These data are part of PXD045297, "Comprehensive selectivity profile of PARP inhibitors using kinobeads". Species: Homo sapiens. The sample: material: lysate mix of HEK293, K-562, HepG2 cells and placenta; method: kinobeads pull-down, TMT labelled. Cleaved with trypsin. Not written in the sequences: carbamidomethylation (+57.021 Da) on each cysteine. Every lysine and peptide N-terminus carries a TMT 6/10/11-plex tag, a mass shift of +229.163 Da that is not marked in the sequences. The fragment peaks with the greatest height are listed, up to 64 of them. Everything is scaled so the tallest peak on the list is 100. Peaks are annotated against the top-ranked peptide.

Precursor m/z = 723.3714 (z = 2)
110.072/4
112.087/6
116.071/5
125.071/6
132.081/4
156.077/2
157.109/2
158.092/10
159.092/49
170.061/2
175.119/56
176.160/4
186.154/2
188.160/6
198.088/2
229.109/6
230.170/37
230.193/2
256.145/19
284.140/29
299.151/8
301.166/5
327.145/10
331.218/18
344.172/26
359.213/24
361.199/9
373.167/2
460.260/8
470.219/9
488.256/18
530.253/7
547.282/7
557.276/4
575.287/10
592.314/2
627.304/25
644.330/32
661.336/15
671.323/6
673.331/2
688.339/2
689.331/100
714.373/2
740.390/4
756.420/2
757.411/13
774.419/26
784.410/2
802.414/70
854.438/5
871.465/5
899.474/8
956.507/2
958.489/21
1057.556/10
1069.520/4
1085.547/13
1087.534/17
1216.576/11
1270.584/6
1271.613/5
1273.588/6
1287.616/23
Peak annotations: 689.331 -> b(4)+; 802.414 -> b(5)+; 175.119 -> y(1)+; 159.092 -> imm. W; 230.170 -> tag ion; 644.330 -> y(4)+; 284.140 -> internal PW; 344.172 -> y(2)-NH3+; 774.419 -> a(5)+; 627.304 -> y(4)-NH3+; 359.213 -> b(1)+; 958.489 -> y(7)+; 256.145 -> internal PW-CO; 488.256 -> b(2)+; 331.218 -> a(1)+; 1087.534 -> y(8)+; 661.336 -> a(4)+; 757.411 -> y(5)+; 1085.547 -> b(7)+; 158.092 -> y(1)-NH3+; 575.287 -> b(3)+; 1057.556 -> a(7)+; 361.199 -> y(2)+; 470.219 -> internal PWW; 460.260 -> a(2)+; 899.474 -> b(6)+; 547.282 -> y(3)+; 530.253 -> y(3)-NH3+; 671.323 -> b(4)-H2O+; 112.087 -> imm. R-NH3; 871.465 -> y(6)+; 854.438 -> y(6)-NH3+; 557.276 -> b(3)-H2O+; 740.390 -> y(5)-NH3+; 1069.520 -> y(8)-H2O+; 373.167 -> internal WW; 157.109 -> y(1)-H2O+; 784.410 -> b(5)-H2O+; 714.373 -> precursor-H2O++
Plausible peptides:
1. EESNLPWWR - 0.99
Mods: only the fixed ones
Formula: C64[13C]4H97N16[15N]O18
Precursor error: -1.4 ppm
Matched intensity: 85%
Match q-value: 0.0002
Source protein: Tyrosine-protein kinase BTK (BTK, Q06187)
Order taken from the database: none